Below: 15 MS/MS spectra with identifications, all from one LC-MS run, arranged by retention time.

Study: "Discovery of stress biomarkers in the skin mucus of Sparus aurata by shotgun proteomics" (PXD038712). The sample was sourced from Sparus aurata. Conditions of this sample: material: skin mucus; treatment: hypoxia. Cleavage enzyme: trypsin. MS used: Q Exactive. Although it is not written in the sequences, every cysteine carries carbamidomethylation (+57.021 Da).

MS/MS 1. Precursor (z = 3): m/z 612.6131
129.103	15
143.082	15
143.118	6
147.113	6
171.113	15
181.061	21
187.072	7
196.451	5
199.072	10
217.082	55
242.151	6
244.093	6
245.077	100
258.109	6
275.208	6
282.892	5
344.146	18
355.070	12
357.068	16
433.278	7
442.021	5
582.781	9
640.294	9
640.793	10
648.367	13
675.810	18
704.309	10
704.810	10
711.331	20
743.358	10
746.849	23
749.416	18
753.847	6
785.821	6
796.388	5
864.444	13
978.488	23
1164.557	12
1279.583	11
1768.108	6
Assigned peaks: 147.113 is y1 +K | 275.208 is y2 +K | 433.278 is y4 +SA | 648.367 is y7 +GSA | 749.416 is y8 +T | 864.444 is y9 +D | 978.488 is y10 +N | 1164.557 is y12 +GE | 582.781 is y12²⁺ | 1279.583 is y13 +D | 640.294 is y13²⁺ | 675.810 is y14²⁺ +A | 711.331 is y15²⁺ +A | 746.849 is y16²⁺ +A | 796.388 is y17²⁺ +V | 245.077 is b2 +DE | 344.146 is b3 +V | 129.103 is y1-H2O | 217.082 is a2 | 143.082 is int. AA | 143.118 is int. VA-CO | 171.113 is int. VA | 187.072 is int. AD | 242.151 is int. VAA | 244.093 is int. EN | 258.109 is int. AAD | 640.793 is y13²⁺ M+1
Top candidate: DEVAAADGENDTGSASAKK
ID confidence: 99%
Modifications: none | Calculated monoisotopic mass: 1834.8181 Da | Organism: Sparus aurata

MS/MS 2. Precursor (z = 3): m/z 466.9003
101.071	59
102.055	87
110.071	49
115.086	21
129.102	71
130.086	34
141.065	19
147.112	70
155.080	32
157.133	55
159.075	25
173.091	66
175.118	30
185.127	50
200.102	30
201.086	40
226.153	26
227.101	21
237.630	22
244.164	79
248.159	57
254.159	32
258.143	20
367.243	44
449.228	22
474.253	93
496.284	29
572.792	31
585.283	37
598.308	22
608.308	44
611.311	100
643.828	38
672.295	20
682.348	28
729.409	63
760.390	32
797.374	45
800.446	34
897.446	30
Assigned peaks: 147.112 is y1 +K | 248.159 is y2 +T | 474.253 is y4 +PE | 237.630 is y4²⁺ | 254.159 is b2 +RP | 367.243 is b3 +L | 496.284 is b4 +E | 611.311 is b5 +D | 682.348 is b6 +A | 797.374 is b7 +D | 129.102 is y1-H2O | 130.086 is y1-NH3 | 585.283 is y5-NH3 | 175.118 is b3-H2O²⁺ | 101.071 is imm. Q | 102.055 is imm. E
Top candidate: RPLEDADQPETK
ID confidence: 99%
Modifications: none | Calculated monoisotopic mass: 1397.6787 Da | Organism: Sparus aurata

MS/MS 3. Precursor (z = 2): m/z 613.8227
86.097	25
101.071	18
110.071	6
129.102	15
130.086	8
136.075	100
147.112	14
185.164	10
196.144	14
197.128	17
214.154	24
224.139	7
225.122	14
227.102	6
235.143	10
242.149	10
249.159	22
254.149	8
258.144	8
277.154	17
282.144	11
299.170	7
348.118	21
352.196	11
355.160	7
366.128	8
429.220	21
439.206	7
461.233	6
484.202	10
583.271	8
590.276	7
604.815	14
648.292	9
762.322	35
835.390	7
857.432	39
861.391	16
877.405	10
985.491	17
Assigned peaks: 147.112 is y1 +K | 857.432 is y7 | 429.220 is y7²⁺ | 985.491 is y9 +GA | 242.149 is b2 +QL | 299.170 is b3 +G | 129.102 is y1-H2O | 130.086 is y1-NH3 | 258.144 is y2-NH3 | 224.139 is b2-H2O | 225.122 is b2-NH3 | 282.144 is b3-NH3 | 352.196 is b4-H2O | 835.390 is b8-H2O | 101.071 is a1 | 214.154 is a2 | 604.815 is precursor-H2O²⁺ | 227.102 is int. PE | 355.160 is int. PEQ | 484.202 is int. PEQE | 583.271 is int. PEQEV | 86.097 is imm. L/I
Top candidate: QLGAPEQEVQK
ID confidence: 90%
Modifications: none | Calculated monoisotopic mass: 1225.6303 Da | Organism: Sparus aurata

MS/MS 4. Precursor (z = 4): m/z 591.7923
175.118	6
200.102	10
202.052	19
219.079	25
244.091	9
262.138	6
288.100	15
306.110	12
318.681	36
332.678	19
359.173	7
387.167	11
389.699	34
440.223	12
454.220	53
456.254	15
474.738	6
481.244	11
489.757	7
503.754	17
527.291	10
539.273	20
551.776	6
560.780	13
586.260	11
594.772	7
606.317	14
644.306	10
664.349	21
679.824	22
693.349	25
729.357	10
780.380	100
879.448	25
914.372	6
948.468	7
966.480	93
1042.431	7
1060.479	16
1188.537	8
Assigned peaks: 262.138 is y2 +DK | 1060.479 is y9 | 1188.537 is y10 +Q | 594.772 is y10²⁺ | 644.306 is y11²⁺ +V | 679.824 is y12²⁺ +A | 729.357 is y13²⁺ +V | 456.254 is b4 | 527.291 is b5 +A | 664.349 is b6 +H | 332.678 is b6²⁺ | 389.699 is b7²⁺ +N | 454.220 is b8²⁺ +E | 503.754 is b9²⁺ +V | 539.273 is b10²⁺ +A | 586.260 is y10-NH3²⁺
Top candidate: AIRDAHNEVAVQGQCRPEADK
ID confidence: 99%
Modifications: only the fixed ones | Calculated monoisotopic mass: 2363.1400 Da | Organism: Sparus aurata
Another precursor seems to contribute: AM(ox)SVSSSSSGIR, charge 2, m/z 592.78; its peaks: 175.118 is y1 | 219.079 is b2 | 306.110 is b3 | 606.317 is y6 | 693.349 is y7 | 780.380 is y8 | 879.448 is y9 | 966.480 is y10

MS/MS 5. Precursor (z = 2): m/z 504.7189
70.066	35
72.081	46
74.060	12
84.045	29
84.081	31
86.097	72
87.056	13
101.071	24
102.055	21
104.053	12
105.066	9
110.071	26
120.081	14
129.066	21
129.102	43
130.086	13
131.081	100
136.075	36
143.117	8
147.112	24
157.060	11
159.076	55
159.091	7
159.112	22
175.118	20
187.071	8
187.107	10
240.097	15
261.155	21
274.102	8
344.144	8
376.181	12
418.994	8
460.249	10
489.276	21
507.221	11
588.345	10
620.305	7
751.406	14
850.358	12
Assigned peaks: 147.112 is y1 +K | 261.155 is y2 +N | 376.181 is y3 +D | 507.221 is y4 +M | 620.305 is y5 +L | 850.358 is y7 +DD | 159.076 is b2 +SA | 274.102 is b3 +D | 129.102 is y1-H2O | 130.086 is y1-NH3 | 131.081 is a2 | 344.144 is int. DDL | 84.081 is imm. K-NH3 | 86.097 is imm. L/I | 87.056 is imm. N | 104.053 is imm. M
Top candidate: SADDLMDNK
ID confidence: 99%
Modifications: none | Calculated monoisotopic mass: 1007.4230 Da | Organism: Sparus aurata

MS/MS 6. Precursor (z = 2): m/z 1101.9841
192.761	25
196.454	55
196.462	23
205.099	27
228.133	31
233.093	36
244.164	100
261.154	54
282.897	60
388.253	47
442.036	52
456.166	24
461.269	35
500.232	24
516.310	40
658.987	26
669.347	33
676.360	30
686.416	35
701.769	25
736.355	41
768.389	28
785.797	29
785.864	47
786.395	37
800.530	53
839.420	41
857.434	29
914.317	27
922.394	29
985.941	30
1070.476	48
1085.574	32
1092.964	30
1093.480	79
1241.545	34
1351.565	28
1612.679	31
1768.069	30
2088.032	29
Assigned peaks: 261.154 is y2 +NK | 461.269 is y4 +SL | 676.360 is y6 +SQ | 1093.480 is y9 +EQC | 1612.679 is y13 | 985.941 is y16²⁺ +ETK | 233.093 is b2 +TM | 205.099 is a2 | 1092.964 is precursor-H2O²⁺
Top candidate: TMETKDEQFEQCSQSLNK
ID confidence: 90%
Modifications: only the fixed ones | Calculated monoisotopic mass: 2201.9569 Da | Organism: Sparus aurata

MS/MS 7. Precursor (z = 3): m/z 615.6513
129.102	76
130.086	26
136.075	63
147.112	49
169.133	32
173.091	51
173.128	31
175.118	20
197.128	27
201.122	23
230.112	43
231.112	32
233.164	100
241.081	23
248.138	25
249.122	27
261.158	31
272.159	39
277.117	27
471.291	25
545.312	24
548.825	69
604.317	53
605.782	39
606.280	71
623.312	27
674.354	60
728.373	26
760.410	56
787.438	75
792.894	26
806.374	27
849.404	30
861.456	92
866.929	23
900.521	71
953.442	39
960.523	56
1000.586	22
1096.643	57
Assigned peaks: 147.112 is y1 +K | 545.312 is y4 +NRQ | 674.354 is y5 +E | 787.438 is y6 +I | 900.521 is y7 +L | 1096.643 is y9 +PV | 548.825 is y9²⁺ | 728.373 is y12²⁺ +EDD | 792.894 is y13²⁺ +E | 261.158 is b2 +IF | 129.102 is y1-H2O | 130.086 is y1-NH3 | 233.164 is a2
Top candidate: IFEEDDPVLIENRQK
ID confidence: 99%
Modifications: none | Calculated monoisotopic mass: 1843.9316 Da | Organism: Sparus aurata

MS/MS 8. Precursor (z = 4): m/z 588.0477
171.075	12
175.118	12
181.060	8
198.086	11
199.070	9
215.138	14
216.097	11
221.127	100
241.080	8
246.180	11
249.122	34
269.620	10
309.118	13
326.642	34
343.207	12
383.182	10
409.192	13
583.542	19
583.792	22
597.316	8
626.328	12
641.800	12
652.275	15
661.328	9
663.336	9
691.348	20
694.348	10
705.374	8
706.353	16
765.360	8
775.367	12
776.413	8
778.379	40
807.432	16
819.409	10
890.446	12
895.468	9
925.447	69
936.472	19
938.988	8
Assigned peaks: 694.348 is y5 | 807.432 is y6 +L | 936.472 is y7 +E | 895.468 is y15²⁺ | 597.316 is y15³⁺ | 938.988 is y16²⁺ +S | 626.328 is y16³⁺ | 216.097 is b2 +QS | 198.086 is b2-H2O | 199.070 is b2-NH3 | 641.800 is b12-H2O²⁺ | 819.409 is b15-H2O²⁺ | 583.542 is precursor-H2O⁴⁺ | 583.792 is precursor-NH3⁴⁺
Top candidate: QSQESSTDRPALLELDRFEK
ID confidence: 90%
Modifications: none | Calculated monoisotopic mass: 2348.1608 Da | Organism: Sparus aurata

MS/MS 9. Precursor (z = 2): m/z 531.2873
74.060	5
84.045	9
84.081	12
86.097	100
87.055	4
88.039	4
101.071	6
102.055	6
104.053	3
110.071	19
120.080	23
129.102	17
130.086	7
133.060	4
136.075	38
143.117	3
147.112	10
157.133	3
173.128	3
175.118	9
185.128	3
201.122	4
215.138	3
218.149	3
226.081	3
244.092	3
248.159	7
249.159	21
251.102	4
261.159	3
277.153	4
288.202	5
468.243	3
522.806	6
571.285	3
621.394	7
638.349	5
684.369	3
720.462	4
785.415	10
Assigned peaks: 147.112 is y1 +K | 218.149 is y2 +A | 468.243 is y4 +SY | 638.349 is y6 +GL | 785.415 is y7 +F | 277.153 is b2 +LY | 129.102 is y1-H2O | 130.086 is y1-NH3 | 201.122 is y2-NH3 | 249.159 is a2 | 251.102 is int. SY | 84.081 is imm. K-NH3 | 86.097 is imm. L/I | 120.080 is imm. F | 136.075 is imm. Y
Top candidate: LYFGLSYAK
ID confidence: 99%
Modifications: none | Calculated monoisotopic mass: 1060.5593 Da | Organism: Sparus aurata

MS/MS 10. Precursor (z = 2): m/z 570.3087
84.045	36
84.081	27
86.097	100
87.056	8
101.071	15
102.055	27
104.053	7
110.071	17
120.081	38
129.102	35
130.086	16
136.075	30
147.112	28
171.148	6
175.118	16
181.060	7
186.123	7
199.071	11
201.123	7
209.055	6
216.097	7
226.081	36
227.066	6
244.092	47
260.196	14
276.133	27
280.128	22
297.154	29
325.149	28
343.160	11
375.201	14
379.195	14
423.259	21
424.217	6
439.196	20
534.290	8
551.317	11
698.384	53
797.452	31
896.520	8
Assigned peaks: 147.112 is y1 +K | 260.196 is y2 +L | 423.259 is y3 +Y | 551.317 is y4 +Q | 698.384 is y5 +F | 797.452 is y6 +V | 896.520 is y7 +V | 244.092 is b2 +EN | 343.160 is b3 +V | 129.102 is y1-H2O | 130.086 is y1-NH3 | 534.290 is y4-NH3 | 226.081 is b2-H2O | 227.066 is b2-NH3 | 325.149 is b3-H2O | 424.217 is b4-H2O | 102.055 is a1 | 216.097 is a2 | 276.133 is int. FQ | 375.201 is int. VFQ | 439.196 is int. FQY | 84.045 is imm. E-H2O | 84.081 is imm. K-NH3 | 86.097 is imm. L/I | 87.056 is imm. N | 101.071 is imm. Q | 120.081 is imm. F | 136.075 is imm. Y
Top candidate: ENVVFQYLK
ID confidence: 99%
Modifications: none | Calculated monoisotopic mass: 1138.6023 Da | Organism: Sparus aurata

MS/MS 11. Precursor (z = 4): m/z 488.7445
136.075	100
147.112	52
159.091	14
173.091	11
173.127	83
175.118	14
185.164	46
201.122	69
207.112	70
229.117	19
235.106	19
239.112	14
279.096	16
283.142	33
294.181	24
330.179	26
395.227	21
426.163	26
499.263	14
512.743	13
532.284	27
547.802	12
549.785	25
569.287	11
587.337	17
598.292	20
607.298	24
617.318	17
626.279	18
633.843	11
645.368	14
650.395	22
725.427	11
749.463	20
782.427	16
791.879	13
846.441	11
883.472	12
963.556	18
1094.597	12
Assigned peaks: 147.112 is y1 +K | 294.181 is y2 +F | 395.227 is y3 +T | 532.284 is y4 +H | 645.368 is y5 +I | 782.427 is y6 +H | 883.472 is y7 +T | 499.263 is y8²⁺ +N | 549.785 is y9²⁺ +T | 607.298 is y10²⁺ +D | 201.122 is b2 +LS | 626.279 is b5 +FYD | 598.292 is y10-H2O²⁺ | 330.179 is b3-H2O | 173.127 is a2 | 207.112 is int. SF-CO | 229.117 is int. DL | 235.106 is int. SF | 239.112 is int. TH | 279.096 is int. YD | 426.163 is int. FYD | 136.075 is imm. Y
Top candidate: LSFYDLDTNTHIHTFK
ID confidence: 99%
Modifications: none | Calculated monoisotopic mass: 1950.9476 Da

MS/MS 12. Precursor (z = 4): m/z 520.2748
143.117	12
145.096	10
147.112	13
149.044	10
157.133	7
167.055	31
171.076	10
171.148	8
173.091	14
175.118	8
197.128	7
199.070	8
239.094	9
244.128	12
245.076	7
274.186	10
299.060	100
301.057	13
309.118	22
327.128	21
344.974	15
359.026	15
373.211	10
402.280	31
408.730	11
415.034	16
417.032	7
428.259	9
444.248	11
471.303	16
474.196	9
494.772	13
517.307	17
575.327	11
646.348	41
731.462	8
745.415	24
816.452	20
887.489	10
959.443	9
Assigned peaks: 147.112 is y1 +K | 402.280 is y3 +VR | 517.307 is y4 +D | 646.348 is y5 +E | 745.415 is y6 +V | 373.211 is y6²⁺ | 816.452 is y7 +A | 408.730 is y7²⁺ | 887.489 is y8 +A | 444.248 is y8²⁺ | 494.772 is y9²⁺ +T | 199.070 is b2-H2O | 327.128 is b3-H2O | 474.196 is b4-H2O | 959.443 is b8-H2O | 244.128 is int. TAA
Top candidate: ESQFLKDELTAAVEDVRK
ID confidence: 90%
Modifications: none | Calculated monoisotopic mass: 2077.0691 Da | Organism: Sparus aurata

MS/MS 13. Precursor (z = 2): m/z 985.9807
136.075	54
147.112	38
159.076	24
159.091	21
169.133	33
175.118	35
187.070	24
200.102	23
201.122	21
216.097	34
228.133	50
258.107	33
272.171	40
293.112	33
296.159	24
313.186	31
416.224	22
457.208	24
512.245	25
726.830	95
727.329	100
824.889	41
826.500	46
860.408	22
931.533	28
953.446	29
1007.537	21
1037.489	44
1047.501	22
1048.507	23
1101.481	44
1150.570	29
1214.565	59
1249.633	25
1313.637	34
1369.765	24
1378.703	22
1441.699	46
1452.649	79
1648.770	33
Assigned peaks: 175.118 is y1 +R | 1101.481 is y9 | 1214.565 is y10 +I | 1313.637 is y11 +V | 1441.699 is y12 +Q | 216.097 is b3 +AGS | 1037.489 is y9-CH4SO | 1150.570 is y10-CH4SO | 1249.633 is y11-CH4SO | 512.245 is b6-H2O
Top candidate: AGSNTVQVISDFDM(ox)TLTR
ID confidence: 90%
Modifications: oxidation on M14 | Calculated monoisotopic mass: 1969.9415 Da | Organism: Sparus aurata

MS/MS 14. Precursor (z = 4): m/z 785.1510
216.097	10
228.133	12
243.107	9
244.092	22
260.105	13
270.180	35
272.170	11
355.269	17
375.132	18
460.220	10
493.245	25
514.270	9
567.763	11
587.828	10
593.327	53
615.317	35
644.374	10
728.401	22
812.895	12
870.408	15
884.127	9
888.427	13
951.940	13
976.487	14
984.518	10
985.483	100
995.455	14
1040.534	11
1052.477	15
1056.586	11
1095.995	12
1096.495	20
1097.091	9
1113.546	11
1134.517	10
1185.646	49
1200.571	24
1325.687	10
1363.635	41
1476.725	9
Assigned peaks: 272.170 is y2 +PR | 514.270 is y4 +NQ | 615.317 is y5 +T | 728.401 is y6 +I | 888.427 is y7 +C | 985.483 is y8 +P | 493.245 is y8²⁺ | 1113.546 is y9 +Q | 1200.571 is y10 +S | 1363.635 is y11 +Y | 1476.725 is y12 +I | 976.487 is y16²⁺ | 1040.534 is y17²⁺ +K | 1325.687 is y23²⁺ | 884.127 is y23³⁺ | 260.105 is b3 +MGA | 375.132 is b4 +D | 216.097 is int. SQ | 228.133 is int. LGG | 243.107 is int. NQ | 244.092 is int. GAD | 355.269 is int. ILK
Top candidate: MGADLGGTEILKPLQHIYSQPCITNQPR
ID confidence: 99%
Modifications: only the fixed ones | Calculated monoisotopic mass: 3136.5798 Da | Organism: Sparus aurata

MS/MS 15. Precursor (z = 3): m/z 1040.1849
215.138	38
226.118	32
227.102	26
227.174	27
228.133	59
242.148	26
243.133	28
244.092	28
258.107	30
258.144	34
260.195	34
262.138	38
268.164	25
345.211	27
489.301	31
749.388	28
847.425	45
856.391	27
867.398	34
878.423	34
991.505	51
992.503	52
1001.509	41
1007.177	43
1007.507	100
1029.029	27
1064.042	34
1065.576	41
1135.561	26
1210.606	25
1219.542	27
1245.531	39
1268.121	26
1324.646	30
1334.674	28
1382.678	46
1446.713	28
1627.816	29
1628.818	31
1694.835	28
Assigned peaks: 260.195 is y2 +LK | 489.301 is y4 +TQ | 749.388 is y6 +ME | 878.423 is y7 +E | 991.505 is y8 +L | 1334.674 is y11 +ETL | 1210.606 is y21²⁺ | 1268.121 is y22²⁺ +D | 228.133 is b2 +LN | 992.503 is y8 M+1
Top candidate: LNQDLDALTAERDDLTETLLEMETQLK
ID confidence: 90%
Modifications: none | Calculated monoisotopic mass: 3117.5387 Da | Organism: Sparus aurata